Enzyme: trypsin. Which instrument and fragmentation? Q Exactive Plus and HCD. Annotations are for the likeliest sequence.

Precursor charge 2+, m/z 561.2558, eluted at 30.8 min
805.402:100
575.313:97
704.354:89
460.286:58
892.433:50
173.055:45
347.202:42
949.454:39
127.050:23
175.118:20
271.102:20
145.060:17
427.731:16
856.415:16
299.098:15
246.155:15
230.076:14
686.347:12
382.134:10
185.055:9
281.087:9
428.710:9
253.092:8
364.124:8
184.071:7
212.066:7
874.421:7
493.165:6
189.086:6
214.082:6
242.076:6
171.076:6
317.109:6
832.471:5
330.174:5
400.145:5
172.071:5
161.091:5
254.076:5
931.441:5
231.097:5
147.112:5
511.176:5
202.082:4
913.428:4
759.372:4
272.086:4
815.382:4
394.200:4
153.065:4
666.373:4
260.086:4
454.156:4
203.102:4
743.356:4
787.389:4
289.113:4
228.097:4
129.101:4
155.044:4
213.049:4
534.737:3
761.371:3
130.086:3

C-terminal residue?
Arginine, R.

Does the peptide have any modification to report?
Yes, this peptide has deamidation on N2.

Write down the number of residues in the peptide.
11 residues in total.

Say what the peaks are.
y7 at 805.402, y5 at 575.313, y6 at 704.354, y4 at 460.286, y8 at 892.433, b2 at 173.055, y3 at 347.202, y9 at 949.454, y1 at 175.118, a2 at 145.060, b4-H2O at 299.098, y2 at 246.155, b3 at 230.076, y6-H2O at 686.347, b3-H2O at 212.066, y8-H2O at 874.421, internal ST at 189.086, internal N(deam)GS-H2O at 242.076, internal ST-H2O at 171.076, b4 at 317.109, y3-NH3 at 330.174, b5-H2O at 400.145, internal ST-CO at 161.091, y9-H2O at 931.441, internal TE at 231.097, a3 at 202.082, y7-H2O++ at 394.200, internal N(deam)GS at 260.086, internal TE-CO at 203.102, y7-H2O at 787.389, a4 at 289.113, b2-H2O at 155.044, b3-NH3 at 213.049

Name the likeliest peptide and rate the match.
GN(deam)GSTEDITAR 90%

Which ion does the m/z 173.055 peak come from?
The peak at m/z 173.055 is b2: the first 2 residues (GN), charge 1+.

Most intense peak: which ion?
That's y7 at m/z 805.402, in other words the last 7 residues (TEDITAR), charge 1+.

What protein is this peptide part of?
Transcription termination factor Rho (rho, Q9KV50), residues 150 to 160.